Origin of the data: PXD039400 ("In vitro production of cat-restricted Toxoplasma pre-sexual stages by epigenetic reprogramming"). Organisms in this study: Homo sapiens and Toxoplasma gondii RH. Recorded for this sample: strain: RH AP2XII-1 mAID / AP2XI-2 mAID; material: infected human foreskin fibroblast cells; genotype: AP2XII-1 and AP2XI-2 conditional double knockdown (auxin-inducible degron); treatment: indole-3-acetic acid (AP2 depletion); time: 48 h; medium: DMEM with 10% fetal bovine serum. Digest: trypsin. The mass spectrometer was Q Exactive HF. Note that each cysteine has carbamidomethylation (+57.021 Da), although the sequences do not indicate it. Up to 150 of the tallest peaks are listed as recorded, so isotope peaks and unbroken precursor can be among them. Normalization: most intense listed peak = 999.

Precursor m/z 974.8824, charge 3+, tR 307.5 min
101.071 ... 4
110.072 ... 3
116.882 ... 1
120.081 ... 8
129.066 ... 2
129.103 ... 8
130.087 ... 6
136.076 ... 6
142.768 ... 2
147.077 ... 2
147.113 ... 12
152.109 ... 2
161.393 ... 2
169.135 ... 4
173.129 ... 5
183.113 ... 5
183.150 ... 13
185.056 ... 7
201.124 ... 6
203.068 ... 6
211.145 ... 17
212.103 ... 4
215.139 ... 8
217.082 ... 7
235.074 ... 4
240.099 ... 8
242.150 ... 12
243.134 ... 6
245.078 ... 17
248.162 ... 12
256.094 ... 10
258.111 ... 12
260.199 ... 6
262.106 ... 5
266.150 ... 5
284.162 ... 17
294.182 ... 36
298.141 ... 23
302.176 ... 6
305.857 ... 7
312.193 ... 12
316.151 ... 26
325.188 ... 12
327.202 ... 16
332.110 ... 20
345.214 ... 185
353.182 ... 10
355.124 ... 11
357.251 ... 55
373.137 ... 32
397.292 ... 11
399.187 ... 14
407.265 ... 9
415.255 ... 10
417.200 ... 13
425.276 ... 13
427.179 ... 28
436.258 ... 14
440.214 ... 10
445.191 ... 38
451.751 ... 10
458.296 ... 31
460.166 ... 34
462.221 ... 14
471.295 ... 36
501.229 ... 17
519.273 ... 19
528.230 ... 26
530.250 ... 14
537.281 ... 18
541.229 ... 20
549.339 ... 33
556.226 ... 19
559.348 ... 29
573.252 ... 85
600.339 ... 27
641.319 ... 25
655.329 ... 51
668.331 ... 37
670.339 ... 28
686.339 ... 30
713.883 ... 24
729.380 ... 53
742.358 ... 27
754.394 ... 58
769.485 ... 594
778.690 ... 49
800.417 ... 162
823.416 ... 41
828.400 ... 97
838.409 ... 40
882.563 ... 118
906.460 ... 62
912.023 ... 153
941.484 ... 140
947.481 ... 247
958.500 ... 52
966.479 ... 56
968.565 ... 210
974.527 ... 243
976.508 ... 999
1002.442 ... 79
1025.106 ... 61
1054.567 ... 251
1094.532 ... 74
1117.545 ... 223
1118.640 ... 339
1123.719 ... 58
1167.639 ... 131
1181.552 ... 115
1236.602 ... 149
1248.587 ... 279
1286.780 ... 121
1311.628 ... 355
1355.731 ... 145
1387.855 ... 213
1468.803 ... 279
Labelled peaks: 147.113: y1 +K | 248.162: y2 +T | 345.214: y3 +P | 458.296: y4 +L | 559.348: y5 +T | 769.485: y7 +PL | 882.563: y8 +I | 1123.719: y10 +QI | 1286.780: y11 +Y | 912.023: y16++ | 968.565: y17++ +I | 1025.106: y18++ +L | 201.124: b2 +LS | 316.151: b3 +D | 445.191: b4 +E | 573.252: b5 +Q | 686.339: b6 +L | 129.103: y1-H2O | 130.087: y1-NH3 | 327.202: y3-H2O | 183.113: b2-H2O | 298.141: b3-H2O | 427.179: b4-H2O | 556.226: b5-NH3 | 668.331: b6-H2O | 173.129: a2 | 417.200: a4 | 294.182: internal PLT-H2O | 312.193: internal PLT | 332.110: internal SDE | 355.124: internal DEQ-H2O | 373.137: internal DEQ | 415.255: internal LSTL | 425.276: internal IPLT | 460.166: internal SDEQ | 101.071: Q immonium | 110.072: H immonium | 136.076: Y immonium
Call: LSDEQLSTLIGIQHTYQIIPLTLPTK, probability 99%
Elemental formula: C133H220N32O41 | Monoisotopic mass: 2921.6114 Da | Error: +4.8 ppm | Explained intensity: 27% | Cleavages seen: 17 of 25 | Protein match: MYND finger domain-containing protein (BN1205_094950, B6KAF3) | Organism: Toxoplasma gondii | Order not fixed by the main ion series: L1-S2, S7-T8, G11-T15, Q17-I18, P20-L21
Probable second peptide in the scan: DSAGNIQCRPIVSTIMSM[Oxidation]FAEENPLK (3+), giving 203.068: b2 | 260.199: y2 | 357.251: y3 | 471.295: y4 | 600.339: y5 | 729.380: y6 | 800.417: y7 | 947.481: y8 | 1002.442: b9 | 1181.552: y10